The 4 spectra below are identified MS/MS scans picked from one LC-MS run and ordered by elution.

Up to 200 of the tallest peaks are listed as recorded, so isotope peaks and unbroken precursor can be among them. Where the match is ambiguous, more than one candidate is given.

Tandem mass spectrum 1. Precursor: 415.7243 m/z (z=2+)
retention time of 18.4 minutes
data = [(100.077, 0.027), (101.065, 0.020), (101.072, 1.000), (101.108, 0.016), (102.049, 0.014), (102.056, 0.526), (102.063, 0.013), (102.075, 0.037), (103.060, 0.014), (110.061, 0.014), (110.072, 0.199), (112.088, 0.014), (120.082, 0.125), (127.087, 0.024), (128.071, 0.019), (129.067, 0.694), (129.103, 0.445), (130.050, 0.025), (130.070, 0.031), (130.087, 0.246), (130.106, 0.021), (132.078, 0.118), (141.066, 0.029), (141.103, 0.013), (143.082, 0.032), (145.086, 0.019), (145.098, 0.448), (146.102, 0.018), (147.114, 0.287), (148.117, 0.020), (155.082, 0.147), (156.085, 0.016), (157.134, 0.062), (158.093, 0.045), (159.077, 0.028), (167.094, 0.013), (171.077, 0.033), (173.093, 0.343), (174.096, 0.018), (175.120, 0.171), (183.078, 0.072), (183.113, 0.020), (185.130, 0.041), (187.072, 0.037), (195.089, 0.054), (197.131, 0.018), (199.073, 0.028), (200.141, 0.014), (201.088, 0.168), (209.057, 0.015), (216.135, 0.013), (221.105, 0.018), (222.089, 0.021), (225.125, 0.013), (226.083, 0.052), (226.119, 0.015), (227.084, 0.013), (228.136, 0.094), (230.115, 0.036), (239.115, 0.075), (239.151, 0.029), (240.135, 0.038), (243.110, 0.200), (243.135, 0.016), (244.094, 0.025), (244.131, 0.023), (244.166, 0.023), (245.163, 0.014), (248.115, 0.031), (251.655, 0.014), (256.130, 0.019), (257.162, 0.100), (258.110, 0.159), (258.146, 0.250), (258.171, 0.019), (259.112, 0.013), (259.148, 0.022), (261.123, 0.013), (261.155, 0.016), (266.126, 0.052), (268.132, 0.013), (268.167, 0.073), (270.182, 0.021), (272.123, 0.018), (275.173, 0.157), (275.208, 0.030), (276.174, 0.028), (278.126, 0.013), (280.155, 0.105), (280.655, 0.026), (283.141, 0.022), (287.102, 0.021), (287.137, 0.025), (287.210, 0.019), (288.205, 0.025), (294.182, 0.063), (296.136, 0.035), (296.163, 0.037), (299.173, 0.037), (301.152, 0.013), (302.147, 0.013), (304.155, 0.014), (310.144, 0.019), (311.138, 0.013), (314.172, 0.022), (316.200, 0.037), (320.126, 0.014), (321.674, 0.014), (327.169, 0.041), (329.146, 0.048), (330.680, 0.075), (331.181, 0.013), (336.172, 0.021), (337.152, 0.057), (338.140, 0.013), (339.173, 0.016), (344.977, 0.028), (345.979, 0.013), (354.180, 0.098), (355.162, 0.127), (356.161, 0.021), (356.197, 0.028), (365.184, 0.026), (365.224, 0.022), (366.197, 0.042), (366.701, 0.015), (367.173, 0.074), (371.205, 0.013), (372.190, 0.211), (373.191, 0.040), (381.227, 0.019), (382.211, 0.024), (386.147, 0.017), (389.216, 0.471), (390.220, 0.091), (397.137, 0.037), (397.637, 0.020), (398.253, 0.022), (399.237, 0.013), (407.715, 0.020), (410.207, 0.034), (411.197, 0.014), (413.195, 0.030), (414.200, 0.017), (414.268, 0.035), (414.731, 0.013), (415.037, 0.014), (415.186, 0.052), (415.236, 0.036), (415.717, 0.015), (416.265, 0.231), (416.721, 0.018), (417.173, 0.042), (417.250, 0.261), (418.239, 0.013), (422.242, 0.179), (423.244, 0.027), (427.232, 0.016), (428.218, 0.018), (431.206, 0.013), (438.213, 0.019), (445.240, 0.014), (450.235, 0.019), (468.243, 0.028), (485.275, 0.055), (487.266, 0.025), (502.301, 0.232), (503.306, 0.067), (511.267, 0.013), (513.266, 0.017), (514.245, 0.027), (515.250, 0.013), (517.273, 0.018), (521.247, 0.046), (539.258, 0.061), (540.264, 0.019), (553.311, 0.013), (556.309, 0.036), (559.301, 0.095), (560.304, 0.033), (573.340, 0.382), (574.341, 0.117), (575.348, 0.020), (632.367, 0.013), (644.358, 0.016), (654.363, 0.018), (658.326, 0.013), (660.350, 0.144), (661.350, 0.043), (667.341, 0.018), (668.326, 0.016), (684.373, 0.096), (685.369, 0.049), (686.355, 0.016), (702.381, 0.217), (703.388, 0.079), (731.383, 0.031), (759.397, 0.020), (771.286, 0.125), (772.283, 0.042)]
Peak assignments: 101.072 = a2, 101.108 = immonium K, 102.056 = immonium E, 103.060 = immonium E isotope, 129.067 = b2, 129.103 = y1-H2O, 130.070 = b2 isotope, 130.087 = y1-NH3, 147.114 = y1, 148.117 = y1 isotope, 157.134 = int AI-CO, 173.093 = int AE-CO, 174.096 = int AE-CO isotope, 183.078 = int AE-H2O, 185.130 = int AI, 200.141 = int IN-CO, 201.088 = int AE, 228.136 = int IN, 230.115 = a3, 243.110 = int NQ, 251.655 = y4++, 257.162 = y2-H2O, 258.110 = b3, 258.146 = y2-NH3, 259.112 = b3 isotope, 259.148 = y2-NH3 isotope, 272.123 = int AEA, 275.173 = y2, 276.174 = y2 isotope, 296.163 = int EAI-H2O, 299.173 = int AIN, 301.152 = a4, 311.138 = b4-H2O, 314.172 = int EAI, 329.146 = b4, 356.197 = int INQ, 371.205 = y3-H2O, 372.190 = y3-NH3, 373.191 = y3-NH3 isotope, 389.216 = y3, 390.220 = y3 isotope, 427.232 = int AINQ, 428.218 = int EAIN, 485.275 = y4-NH3, 502.301 = y4, 503.306 = y4 isotope, 556.309 = y5-NH3, 573.340 = y5, 574.341 = y5 isotope, 575.348 = y5 2nd isotope, 684.373 = y6-H2O, 702.381 = y6, 703.388 = y6 isotope
Potential peptides:
1) GAEAINQK - very strong
Share of listed intensity explained: 56%
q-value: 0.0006
Measured neutral mass: 829.434 Da

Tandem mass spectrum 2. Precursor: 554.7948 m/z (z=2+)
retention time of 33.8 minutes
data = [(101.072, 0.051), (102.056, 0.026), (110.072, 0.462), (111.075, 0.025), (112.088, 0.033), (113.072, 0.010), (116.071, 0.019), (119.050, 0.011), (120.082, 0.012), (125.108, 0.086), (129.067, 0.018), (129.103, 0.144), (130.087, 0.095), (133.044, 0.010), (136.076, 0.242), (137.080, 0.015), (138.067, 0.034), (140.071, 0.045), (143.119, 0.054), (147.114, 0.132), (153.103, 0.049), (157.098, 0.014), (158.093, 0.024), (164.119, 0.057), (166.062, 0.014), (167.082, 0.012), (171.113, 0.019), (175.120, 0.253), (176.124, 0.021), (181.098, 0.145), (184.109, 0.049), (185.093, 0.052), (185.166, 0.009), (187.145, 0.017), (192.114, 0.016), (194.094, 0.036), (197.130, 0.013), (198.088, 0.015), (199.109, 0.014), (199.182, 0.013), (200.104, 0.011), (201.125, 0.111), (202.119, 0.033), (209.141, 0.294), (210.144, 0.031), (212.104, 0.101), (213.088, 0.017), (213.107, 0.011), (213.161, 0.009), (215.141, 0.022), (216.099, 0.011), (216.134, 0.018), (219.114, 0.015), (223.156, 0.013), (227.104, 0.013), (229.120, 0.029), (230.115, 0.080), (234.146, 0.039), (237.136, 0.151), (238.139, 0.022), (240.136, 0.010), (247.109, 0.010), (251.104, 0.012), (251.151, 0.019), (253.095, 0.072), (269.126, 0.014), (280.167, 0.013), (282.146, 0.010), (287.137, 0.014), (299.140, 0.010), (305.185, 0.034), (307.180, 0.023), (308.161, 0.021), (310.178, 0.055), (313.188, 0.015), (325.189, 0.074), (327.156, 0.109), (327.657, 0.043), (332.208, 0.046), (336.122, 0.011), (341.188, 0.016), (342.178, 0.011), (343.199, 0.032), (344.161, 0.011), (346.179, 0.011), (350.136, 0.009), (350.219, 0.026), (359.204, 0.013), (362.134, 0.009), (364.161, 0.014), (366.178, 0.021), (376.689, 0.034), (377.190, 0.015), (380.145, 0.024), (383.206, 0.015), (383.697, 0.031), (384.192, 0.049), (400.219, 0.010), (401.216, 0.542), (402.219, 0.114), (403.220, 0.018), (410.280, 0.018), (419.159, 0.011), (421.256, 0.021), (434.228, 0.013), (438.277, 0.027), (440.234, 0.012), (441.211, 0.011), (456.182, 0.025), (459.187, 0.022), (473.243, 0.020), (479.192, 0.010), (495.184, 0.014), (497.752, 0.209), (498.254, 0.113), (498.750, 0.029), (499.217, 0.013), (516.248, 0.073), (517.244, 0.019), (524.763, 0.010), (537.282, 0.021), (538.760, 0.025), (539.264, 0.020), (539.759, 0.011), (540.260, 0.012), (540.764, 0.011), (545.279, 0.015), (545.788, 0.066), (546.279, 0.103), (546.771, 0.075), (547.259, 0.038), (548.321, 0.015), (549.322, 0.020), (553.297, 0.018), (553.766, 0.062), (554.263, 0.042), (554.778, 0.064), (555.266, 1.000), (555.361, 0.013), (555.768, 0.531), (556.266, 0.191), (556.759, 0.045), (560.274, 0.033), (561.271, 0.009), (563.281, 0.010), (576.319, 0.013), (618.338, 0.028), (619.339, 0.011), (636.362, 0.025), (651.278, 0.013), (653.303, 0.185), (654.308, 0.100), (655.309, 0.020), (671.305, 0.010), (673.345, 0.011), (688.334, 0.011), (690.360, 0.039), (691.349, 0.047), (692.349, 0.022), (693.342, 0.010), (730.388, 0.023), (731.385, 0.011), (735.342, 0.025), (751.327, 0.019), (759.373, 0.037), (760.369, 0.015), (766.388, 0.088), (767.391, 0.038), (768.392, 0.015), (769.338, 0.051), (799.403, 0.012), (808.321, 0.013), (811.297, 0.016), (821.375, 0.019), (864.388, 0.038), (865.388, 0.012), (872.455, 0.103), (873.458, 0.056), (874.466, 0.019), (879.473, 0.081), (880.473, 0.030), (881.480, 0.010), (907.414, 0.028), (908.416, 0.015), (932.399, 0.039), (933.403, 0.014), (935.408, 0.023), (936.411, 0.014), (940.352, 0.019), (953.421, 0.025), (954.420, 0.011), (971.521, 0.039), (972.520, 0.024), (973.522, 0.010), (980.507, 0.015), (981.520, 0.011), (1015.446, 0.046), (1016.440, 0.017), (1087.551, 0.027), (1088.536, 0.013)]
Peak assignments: 101.072 = immonium Q, 110.072 = immonium H, 111.075 = immonium H isotope, 129.103 = y1-H2O, 130.087 = y1-NH3, 136.076 = immonium Y, 137.080 = immonium Y isotope, 147.114 = y1, 209.141 = a2, 210.144 = a2 isotope, 237.136 = b2, 238.139 = b2 isotope, 269.126 = int AQS-H2O, 287.137 = int AQS, 310.178 = y2, 313.188 = int LAQ, 332.208 = b3-H2O, 350.219 = b3, 400.219 = int LAQS, 421.256 = b4, 473.243 = y3, 545.788 = precursor-H2O++, 546.279 = precursor-NH3++, 549.322 = b5, 560.274 = y4, 618.338 = b6-H2O, 619.339 = b6-H2O isotope, 671.305 = y5-NH3, 688.334 = y5, 759.373 = y6, 760.369 = y6 isotope, 872.455 = y7, 873.458 = y7 isotope, 874.466 = y7 2nd isotope, 971.521 = y8, 972.520 = y8 isotope, 973.522 = y8 2nd isotope
Potential peptides:
1) HVLAQSYYK - very strong
Share of listed intensity explained: 25%
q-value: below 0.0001
Measured neutral mass: 1107.575 Da
Likely co-fragmented peptide: QTLIHDPER, 2+, precursor 554.79. Ions: 175.120 = y1, 230.115 = b2, 343.199 = b3, 401.216 = y3, 516.248 = y4, 653.303 = y5, 766.388 = y6, 879.473 = y7

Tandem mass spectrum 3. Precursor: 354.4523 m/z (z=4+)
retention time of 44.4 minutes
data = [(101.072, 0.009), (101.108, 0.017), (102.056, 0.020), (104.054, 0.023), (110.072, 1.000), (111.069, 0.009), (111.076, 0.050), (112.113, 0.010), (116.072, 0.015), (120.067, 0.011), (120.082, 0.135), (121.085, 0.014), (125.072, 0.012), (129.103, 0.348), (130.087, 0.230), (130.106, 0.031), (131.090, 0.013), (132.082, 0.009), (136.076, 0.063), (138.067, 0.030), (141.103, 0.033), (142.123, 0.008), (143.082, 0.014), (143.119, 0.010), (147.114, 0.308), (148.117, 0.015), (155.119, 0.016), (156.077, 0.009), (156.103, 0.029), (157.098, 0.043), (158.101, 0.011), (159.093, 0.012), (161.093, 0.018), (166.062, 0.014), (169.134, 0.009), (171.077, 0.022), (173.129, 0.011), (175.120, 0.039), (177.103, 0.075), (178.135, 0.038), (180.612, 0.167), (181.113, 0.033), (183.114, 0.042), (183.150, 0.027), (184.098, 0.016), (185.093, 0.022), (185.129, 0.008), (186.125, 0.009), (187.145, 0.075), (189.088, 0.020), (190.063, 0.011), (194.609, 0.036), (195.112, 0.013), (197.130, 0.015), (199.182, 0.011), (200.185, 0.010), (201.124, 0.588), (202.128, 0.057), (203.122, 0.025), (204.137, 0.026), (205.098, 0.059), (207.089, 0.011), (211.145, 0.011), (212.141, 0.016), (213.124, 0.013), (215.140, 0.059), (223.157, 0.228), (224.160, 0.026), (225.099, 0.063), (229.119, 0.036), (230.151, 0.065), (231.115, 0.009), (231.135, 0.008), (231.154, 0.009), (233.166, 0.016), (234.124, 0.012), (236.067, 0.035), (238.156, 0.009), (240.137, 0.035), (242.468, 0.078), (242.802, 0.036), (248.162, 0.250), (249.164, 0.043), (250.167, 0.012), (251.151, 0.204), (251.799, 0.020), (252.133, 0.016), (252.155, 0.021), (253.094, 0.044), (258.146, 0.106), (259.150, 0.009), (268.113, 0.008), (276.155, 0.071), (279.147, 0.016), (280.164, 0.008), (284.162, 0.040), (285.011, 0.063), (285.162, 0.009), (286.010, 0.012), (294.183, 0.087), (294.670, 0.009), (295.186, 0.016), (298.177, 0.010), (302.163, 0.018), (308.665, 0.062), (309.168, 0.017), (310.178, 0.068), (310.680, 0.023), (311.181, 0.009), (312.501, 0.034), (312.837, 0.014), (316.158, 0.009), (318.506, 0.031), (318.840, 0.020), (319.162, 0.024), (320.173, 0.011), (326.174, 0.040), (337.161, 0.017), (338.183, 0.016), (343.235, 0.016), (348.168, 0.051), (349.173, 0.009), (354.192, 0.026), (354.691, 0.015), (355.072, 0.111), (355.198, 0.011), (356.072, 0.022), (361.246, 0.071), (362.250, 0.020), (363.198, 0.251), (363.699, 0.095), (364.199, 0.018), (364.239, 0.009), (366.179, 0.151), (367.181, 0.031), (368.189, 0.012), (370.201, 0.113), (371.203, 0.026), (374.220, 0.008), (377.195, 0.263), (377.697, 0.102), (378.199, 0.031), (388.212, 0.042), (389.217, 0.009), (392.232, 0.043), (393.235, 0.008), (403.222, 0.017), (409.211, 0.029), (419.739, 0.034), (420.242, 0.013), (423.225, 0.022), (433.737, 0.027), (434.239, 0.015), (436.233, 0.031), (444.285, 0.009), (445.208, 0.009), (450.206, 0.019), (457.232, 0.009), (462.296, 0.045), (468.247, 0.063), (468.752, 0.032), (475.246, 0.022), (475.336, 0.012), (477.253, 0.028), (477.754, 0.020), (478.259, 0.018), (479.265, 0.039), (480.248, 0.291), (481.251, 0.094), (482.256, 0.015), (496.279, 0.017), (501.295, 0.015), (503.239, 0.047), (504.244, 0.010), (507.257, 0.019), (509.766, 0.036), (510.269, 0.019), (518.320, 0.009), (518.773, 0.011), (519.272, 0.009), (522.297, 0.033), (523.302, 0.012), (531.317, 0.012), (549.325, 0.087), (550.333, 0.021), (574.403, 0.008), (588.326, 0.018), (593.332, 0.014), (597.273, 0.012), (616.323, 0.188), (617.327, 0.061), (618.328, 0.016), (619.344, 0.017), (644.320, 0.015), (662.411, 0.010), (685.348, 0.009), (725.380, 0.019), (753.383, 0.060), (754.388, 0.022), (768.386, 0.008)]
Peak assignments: 101.108 = immonium K, 110.072 = immonium H, 111.076 = immonium H isotope, 116.072 = y2-NH3++, 129.103 = y1-H2O, 130.087 = y1-NH3, 130.106 = y1-H2O isotope, 131.090 = y1-NH3 isotope, 147.114 = y1, 148.117 = y1 isotope, 161.093 = int ST-CO, 171.077 = int ST-H2O, 173.129 = int IS-CO, 183.114 = int IS-H2O, 187.145 = int TL-CO, 189.088 = int ST, 194.609 = b3++, 195.112 = b3++ isotope, 197.130 = int TL-H2O, 201.124 = int IS, 202.128 = int IS isotope, 215.140 = int TL, 223.157 = a2, 224.160 = a2 isotope, 225.099 = int DH-CO, 229.119 = int LD, 230.151 = y2-H2O, 231.135 = y2-NH3, 231.154 = y2-H2O isotope, 248.162 = y2, 249.164 = y2 isotope, 250.167 = y2 2nd isotope, 251.151 = b2, 251.799 = b6+++, 252.133 = b6+++ isotope, 252.155 = b2 isotope, 253.094 = int DH, 308.665 = b5++, 309.168 = b5++ isotope, 318.506 = b8+++, 318.840 = b8+++ isotope, 320.173 = int HIS-H2O, 338.183 = int HIS, 343.235 = y3-H2O, 361.246 = y3, 362.250 = y3 isotope, 364.239 = int IHL, 366.179 = int HLD, 367.181 = int HLD isotope, 368.189 = b6-H2O++, 370.201 = b3-H2O, 371.203 = b3-H2O isotope, 377.195 = b6++, 377.697 = b6++ isotope, 378.199 = b6++ 2nd isotope, 388.212 = b3, 389.217 = b3 isotope, 403.222 = int STLT, 433.737 = b7++, 434.239 = b7++ isotope, 444.285 = y4-H2O, 462.296 = y4, 468.247 = b8-H2O++, 468.752 = b8-H2O++ isotope, 477.253 = b8++, 477.754 = b8++ isotope, 478.259 = b8++ 2nd isotope, 479.265 = int IHLD, 501.295 = b4, 503.239 = int HLDH, 504.244 = int HLDH isotope, 518.773 = b9-H2O++, 519.272 = b9-H2O++ isotope, 531.317 = y5-H2O, 549.325 = y5, 550.333 = y5 isotope, 588.326 = a5, 616.323 = b5, 617.327 = b5 isotope, 618.328 = b5 2nd isotope, 662.411 = y6, 753.383 = b6, 754.388 = b6 isotope
Potential peptides:
1) HIHLDHISTLTK - very strong
Share of listed intensity explained: 62%
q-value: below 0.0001
Measured neutral mass: 1413.780 Da

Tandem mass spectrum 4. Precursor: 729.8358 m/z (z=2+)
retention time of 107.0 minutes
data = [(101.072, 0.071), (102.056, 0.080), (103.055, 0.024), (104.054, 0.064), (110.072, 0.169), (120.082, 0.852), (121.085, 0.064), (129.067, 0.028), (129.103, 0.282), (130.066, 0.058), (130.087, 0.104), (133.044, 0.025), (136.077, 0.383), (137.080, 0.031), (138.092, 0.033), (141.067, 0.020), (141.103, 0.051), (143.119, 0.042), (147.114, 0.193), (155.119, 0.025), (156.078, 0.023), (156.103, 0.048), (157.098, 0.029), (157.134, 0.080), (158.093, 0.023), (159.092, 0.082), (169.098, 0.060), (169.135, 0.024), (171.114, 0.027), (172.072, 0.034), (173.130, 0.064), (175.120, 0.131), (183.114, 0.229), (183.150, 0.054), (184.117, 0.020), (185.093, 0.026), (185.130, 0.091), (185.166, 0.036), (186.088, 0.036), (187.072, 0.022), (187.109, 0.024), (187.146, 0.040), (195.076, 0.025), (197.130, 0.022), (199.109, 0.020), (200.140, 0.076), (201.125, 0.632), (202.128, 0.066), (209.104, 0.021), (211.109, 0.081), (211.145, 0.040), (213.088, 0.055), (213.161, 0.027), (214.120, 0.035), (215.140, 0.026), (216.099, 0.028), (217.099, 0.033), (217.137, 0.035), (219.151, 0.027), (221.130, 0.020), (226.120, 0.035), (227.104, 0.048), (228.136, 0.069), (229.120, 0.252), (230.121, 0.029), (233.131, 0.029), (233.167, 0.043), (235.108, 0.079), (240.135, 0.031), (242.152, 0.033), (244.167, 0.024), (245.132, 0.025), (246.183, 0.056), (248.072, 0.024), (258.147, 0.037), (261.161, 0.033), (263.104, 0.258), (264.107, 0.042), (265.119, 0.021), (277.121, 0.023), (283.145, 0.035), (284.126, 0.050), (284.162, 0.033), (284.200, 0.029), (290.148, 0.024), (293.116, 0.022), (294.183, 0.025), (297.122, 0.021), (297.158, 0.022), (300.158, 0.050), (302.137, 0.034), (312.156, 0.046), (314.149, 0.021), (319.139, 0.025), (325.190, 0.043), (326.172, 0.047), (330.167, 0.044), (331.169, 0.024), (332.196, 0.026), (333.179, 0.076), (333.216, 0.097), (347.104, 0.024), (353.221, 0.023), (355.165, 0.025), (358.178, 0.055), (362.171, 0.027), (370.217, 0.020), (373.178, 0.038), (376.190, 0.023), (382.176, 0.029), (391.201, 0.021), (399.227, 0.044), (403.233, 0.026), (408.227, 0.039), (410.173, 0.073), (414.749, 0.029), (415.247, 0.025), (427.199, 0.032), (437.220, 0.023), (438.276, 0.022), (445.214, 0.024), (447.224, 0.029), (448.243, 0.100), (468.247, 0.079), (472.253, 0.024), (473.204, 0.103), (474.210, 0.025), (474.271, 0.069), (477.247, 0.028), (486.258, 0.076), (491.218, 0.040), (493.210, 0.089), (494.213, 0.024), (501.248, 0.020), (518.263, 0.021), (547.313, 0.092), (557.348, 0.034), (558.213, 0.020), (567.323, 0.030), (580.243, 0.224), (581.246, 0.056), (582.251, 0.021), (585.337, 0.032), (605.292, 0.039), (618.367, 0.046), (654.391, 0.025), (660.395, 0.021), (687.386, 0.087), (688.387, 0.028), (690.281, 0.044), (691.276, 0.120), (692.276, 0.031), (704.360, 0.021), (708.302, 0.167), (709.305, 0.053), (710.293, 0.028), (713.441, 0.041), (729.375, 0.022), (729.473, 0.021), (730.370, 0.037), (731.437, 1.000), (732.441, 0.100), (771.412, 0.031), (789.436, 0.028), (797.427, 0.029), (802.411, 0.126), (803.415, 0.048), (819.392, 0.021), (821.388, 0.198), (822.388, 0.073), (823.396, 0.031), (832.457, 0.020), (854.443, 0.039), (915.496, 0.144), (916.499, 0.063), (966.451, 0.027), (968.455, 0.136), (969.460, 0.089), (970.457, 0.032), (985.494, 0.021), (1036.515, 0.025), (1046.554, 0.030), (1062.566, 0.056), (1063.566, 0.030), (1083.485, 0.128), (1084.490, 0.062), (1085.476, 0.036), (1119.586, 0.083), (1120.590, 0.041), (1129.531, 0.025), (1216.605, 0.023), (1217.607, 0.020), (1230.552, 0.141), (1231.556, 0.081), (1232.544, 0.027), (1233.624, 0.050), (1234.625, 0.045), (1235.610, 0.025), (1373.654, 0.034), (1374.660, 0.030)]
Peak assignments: 101.072 = immonium Q, 102.056 = a1, 120.082 = immonium F, 121.085 = immonium F isotope, 129.103 = y1-H2O, 130.087 = y1-NH3, 133.044 = immonium C(cam), 147.114 = y1, 201.125 = a2, 202.128 = a2 isotope, 211.109 = b2-H2O, 229.120 = b2, 230.121 = b2 isotope, 258.147 = y2-H2O, 333.179 = y3, 347.104 = int C[+57.0215]GE, 358.178 = b3-H2O, 362.171 = int VFD, 376.190 = b3, 410.173 = int FDF, 473.204 = b4-H2O, 474.210 = b4-H2O isotope, 491.218 = b4, 493.210 = y4, 494.213 = y4 isotope, 580.243 = y5, 581.246 = y5 isotope, 582.251 = y5 2nd isotope, 691.276 = y6-NH3, 692.276 = y6-NH3 isotope, 708.302 = y6, 709.305 = y6 isotope, 821.388 = y7, 822.388 = y7 isotope, 823.396 = y7 2nd isotope, 968.455 = y8, 969.460 = y8 isotope, 970.457 = y8 2nd isotope, 1083.485 = y9, 1084.490 = y9 isotope, 1230.552 = y10, 1231.556 = y10 isotope
Potential peptides:
1) EVFDFLQSC[+57.0215]GEK - very strong
Share of listed intensity explained: 38%
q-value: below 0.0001
Measured neutral mass: 1457.657 Da

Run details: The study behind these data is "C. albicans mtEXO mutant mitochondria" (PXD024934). Sample species: Candida albicans. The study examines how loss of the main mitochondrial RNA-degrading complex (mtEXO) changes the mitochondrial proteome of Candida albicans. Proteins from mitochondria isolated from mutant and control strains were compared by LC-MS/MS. The sample: material: isolated mitochondria; extract: FASP trypsin digest. Protease for the digest: trypsin. Setup: LTQ Orbitrap Elite, HCD.